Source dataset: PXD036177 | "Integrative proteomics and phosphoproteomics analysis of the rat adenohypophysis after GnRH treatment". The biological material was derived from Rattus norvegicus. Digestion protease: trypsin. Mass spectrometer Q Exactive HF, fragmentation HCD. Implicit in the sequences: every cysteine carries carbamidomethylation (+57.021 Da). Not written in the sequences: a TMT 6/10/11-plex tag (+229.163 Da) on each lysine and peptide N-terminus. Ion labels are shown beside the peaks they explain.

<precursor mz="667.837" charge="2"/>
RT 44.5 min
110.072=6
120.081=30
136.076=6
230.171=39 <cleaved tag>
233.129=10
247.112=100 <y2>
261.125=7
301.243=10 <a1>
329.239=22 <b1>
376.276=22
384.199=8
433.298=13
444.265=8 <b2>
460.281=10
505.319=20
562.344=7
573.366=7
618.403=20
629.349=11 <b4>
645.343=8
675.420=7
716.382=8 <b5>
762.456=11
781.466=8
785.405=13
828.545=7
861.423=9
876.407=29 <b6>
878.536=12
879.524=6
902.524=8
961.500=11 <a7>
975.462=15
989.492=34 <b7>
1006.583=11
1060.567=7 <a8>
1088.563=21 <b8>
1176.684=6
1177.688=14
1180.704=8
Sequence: VDGQSCLVPM
Assignment confidence: near certain
PTMs: only the fixed ones
Elemental formula: C53[13C]4H96N13[15N]O18S2
Calculated mass: 1333.6573 Da
Explained intensity: 49%
Bonds covered: 7 of 9
Cleavage: one end was not made by the enzyme
Stretches of unproven order: G3-Q4, P9-M10